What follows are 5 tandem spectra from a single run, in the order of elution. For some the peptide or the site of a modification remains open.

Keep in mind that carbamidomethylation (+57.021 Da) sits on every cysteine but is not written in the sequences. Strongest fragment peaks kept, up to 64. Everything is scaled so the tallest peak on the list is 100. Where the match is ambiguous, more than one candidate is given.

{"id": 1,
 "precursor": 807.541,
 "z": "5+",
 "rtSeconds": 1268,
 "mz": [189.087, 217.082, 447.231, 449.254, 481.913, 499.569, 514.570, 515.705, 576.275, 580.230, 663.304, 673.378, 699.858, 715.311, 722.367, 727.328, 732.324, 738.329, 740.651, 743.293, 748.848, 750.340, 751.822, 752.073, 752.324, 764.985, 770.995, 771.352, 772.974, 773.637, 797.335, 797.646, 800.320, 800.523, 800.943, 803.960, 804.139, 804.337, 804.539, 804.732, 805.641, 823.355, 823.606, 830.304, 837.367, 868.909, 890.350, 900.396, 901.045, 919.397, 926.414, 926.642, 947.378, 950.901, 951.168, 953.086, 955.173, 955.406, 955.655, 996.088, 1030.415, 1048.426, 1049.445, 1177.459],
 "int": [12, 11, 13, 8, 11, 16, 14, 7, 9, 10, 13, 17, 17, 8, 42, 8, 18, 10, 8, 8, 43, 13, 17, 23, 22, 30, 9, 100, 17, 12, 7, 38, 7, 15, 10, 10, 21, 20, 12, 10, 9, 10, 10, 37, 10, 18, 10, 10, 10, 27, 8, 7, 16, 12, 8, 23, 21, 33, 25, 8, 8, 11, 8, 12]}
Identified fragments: 919.397 is y25+++, 953.086 is y26+++, 804.139 is precursor-NH3^5, 804.337 is precursor-NH3^5 iso1, 732.324 is y7-H2O, 947.378 is b9, 663.304 is y6, 447.231 is y4, 750.340 is y7, 1177.459 is b11, 804.539 is precursor-NH3^5 iso2, 189.087 is a2, 1048.426 is b10, 217.082 is b2, 580.230 is b11-H2O++, 837.367 is y8, 890.350 is b8, 900.396 is y24+++, 576.275 is y5, 996.088 is y27+++, 1030.415 is b10-H2O, 515.705 is b10-H2O++
Call: DTDSDREAGTETGGENNDKEEEEKKDETSSSSEANSR
Confidence: 90%

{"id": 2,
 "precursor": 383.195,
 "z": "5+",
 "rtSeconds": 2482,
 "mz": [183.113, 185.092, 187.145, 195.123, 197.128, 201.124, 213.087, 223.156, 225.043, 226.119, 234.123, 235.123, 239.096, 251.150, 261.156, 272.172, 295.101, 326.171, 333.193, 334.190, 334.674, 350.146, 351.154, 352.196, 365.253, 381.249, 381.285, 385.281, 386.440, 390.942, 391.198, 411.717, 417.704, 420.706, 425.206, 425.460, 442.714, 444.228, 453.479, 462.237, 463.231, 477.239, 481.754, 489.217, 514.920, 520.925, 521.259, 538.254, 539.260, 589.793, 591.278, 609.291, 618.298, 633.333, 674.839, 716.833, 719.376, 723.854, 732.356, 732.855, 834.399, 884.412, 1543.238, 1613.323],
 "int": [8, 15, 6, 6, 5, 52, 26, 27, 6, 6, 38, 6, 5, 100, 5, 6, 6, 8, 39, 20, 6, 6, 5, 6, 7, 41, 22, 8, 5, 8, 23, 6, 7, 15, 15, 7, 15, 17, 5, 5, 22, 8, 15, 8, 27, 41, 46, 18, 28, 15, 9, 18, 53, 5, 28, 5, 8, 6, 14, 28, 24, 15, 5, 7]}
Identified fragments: 618.298 is y10++, 521.259 is y13+++ iso1, 520.925 is y13+++, 333.193 is y2, 674.839 is y11++, 539.260 is y8++, 834.399 is y6, 463.231 is internal LHPD, 334.190 is b3-H2O, 609.291 is y10-H2O++, 444.228 is y3-H2O, 589.793 is y9++, 481.754 is y7++, 732.356 is y12++, 591.278 is y4, 326.171 is internal PDL, 719.376 is y5, 417.704 is y6++, 723.854 is y12-NH3++, 352.196 is b3, 350.146 is internal HPD, 187.145 is a2, 462.237 is y3, 197.128 is b2-H2O
Call: TLHPDLGTDKDKEQ(deam)WK
Confidence: 99%

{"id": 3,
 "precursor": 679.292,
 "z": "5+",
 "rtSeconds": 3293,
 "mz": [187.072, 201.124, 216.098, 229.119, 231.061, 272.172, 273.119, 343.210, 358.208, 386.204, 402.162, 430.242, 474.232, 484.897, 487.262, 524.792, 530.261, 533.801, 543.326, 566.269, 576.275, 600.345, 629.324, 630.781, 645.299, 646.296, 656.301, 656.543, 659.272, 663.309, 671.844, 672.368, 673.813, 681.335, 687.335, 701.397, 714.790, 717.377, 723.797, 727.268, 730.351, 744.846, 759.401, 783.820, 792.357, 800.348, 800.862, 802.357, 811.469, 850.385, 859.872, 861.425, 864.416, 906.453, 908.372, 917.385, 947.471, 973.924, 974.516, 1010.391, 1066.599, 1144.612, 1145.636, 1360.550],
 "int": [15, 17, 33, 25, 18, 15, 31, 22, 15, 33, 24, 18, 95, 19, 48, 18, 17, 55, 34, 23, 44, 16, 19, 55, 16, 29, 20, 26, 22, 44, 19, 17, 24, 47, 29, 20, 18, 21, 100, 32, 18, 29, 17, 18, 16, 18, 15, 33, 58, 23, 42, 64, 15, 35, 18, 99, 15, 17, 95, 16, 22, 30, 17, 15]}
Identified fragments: 723.797 is b13++, 917.385 is b8, 474.232 is y4, 630.781 is y11++, 859.872 is y15++, 802.357 is y14++, 273.119 is y2-NH3, 744.846 is y13++, 687.335 is y12++, 566.269 is y10++, 659.272 is b12++, 908.372 is y16-H2O++, 714.790 is b13-H2O++, 973.924 is y17++, 1010.391 is b18++
Call: KKEDDDGEIDDGEIDDDDLEEGEVKDPSDR
Confidence: 90%

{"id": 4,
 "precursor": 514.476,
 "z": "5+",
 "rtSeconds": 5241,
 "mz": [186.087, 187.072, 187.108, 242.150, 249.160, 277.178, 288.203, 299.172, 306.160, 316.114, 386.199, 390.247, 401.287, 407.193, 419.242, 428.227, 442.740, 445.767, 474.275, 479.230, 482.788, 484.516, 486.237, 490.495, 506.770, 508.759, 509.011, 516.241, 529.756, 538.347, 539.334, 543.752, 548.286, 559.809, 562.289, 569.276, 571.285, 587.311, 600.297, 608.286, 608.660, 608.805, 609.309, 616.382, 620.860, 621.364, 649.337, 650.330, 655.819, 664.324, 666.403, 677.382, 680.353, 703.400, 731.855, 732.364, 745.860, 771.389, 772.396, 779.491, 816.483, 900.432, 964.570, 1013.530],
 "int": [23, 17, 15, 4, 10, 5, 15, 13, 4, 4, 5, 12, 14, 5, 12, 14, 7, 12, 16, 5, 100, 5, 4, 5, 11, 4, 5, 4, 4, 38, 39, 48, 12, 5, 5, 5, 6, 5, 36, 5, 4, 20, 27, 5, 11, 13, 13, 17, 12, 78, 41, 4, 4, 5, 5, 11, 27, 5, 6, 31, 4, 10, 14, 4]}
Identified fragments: 482.788 is y8++, 664.324 is b12++, 543.752 is b10++, 666.403 is y5, 539.334 is y9++, 538.347 is y4, 600.297 is b11++, 779.491 is y6, 745.860 is b13++, 186.087 is internal GQ, 187.072 is b2, 474.275 is y8-NH3++, 288.203 is y2, 964.570 is y8, 401.287 is y3, 299.172 is internal LGQ, 621.364 is y10++ iso1, 390.247 is y6++, 445.767 is y7-NH3++, 620.860 is y10++, 900.432 is b8, 479.230 is b9++, 242.150 is internal LQ, 316.114 is b3
Call: DAEPRPPHGELQYLGQIQHILR picked at isotope +1
Confidence: 90%

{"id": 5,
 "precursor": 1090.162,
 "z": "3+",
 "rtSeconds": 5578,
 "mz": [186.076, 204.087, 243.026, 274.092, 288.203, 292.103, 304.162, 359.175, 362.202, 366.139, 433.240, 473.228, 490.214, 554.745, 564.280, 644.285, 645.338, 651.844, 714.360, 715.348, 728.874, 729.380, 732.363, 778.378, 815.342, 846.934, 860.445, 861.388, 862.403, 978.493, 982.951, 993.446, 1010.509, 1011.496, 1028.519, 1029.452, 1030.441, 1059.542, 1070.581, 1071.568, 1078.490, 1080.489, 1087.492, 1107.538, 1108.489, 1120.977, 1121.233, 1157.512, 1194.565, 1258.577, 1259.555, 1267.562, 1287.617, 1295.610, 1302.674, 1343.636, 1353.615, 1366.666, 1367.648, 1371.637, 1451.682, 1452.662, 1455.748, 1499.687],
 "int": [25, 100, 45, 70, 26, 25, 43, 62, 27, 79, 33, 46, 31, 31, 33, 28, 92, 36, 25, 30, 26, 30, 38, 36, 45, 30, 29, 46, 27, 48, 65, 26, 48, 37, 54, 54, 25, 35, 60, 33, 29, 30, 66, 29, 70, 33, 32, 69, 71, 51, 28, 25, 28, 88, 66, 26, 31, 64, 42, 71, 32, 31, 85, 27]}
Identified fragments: 645.338 is y6-H2O, 1295.610 is y12, 1371.637 is b12, 1194.565 is y11, 1157.512 is b10, 1366.666 is y13, 1029.452 is b9, 978.493 is y9, 473.228 is internal TIQ(deam)E, 778.378 is y7, 433.240 is y4, 564.280 is y5, 1353.615 is b12-H2O, 1107.538 is y10, 362.202 is y3, 1343.636 is a12
Call: DRPSESDELQTIQ(deam)EDSAATSESLDVMASQK
Confidence: 50%
Next best: DRPSESDELQTIQEDSAATSESLDVMASQK picked at isotope +1 (40%)
Either deamidation, or the instrument picked a heavier isotope.

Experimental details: The sample is from Homo sapiens. The study assesses the reproducibility of HAMMOC (hydroxy acid modified metal oxide chromatography) phosphopeptide enrichment combined with single-shot label-free LC-MS/MS. Tryptic digests of the colorectal cancer cell line HCT116 (500 µg peptide input) were enriched in replicate and each enrichment was injected twice. Recorded for this sample: strain: HCT116; material: cultured cells; health: colorectal cancer; extract: HAMMOC TiO2 phosphopeptide enrichment; method: single-shot label-free LC-MS/MS, Q Exactive; peptide input: 500 µg. The enzyme used for digestion was trypsin. The spectra were recorded with HCD fragmentation.